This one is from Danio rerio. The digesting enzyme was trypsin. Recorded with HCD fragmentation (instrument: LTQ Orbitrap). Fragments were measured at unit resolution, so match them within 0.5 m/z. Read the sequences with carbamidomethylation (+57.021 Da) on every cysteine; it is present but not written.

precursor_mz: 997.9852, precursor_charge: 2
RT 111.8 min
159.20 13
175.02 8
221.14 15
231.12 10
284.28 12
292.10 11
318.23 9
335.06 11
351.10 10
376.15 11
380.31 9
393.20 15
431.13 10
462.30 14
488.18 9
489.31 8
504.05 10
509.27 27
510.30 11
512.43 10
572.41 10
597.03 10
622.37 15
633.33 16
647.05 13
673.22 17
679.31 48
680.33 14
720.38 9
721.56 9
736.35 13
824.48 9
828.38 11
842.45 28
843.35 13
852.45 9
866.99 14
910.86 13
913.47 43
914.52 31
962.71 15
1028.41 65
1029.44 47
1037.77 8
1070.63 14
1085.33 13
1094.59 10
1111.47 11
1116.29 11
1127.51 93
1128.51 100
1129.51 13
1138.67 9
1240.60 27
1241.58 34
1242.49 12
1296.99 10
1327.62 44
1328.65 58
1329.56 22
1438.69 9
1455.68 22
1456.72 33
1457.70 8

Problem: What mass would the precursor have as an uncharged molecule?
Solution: Multiplying (m/z − 1.00728) by 2 gives a neutral mass of 1993.956 Da.

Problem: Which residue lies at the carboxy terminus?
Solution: Arginine, symbol R.

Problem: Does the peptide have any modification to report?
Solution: No.

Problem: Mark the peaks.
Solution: 175.02: y1 +R | 509.27: y4 +GNY | 622.37: y5 +I | 679.31: y6 +G | 842.45: y7 +Y | 913.47: y8 +A | 1028.41: y9 +D | 1127.51: y10 +V | 1240.60: y11 +I | 1327.62: y12 +S | 1455.68: y13 +Q | 393.20: b4 | 1438.69: y13-NH3 | 231.12: b2-H2O | 221.14: a2 | 510.30: y4 iso1 | 680.33: y6 iso1 | 843.35: y7 iso1 | 914.52: y8 iso1 | 1029.44: y9 iso1

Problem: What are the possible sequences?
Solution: FTSGFQSIVDAYGIGNYR, high

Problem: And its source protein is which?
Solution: V-type proton ATPase subunit a (atp6v0a1a, Q6NY92), residues 370 to 387.

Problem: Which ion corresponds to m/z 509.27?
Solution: m/z 509.27 is due to y4, that is, the last 4 residues (GNYR), charge 1+.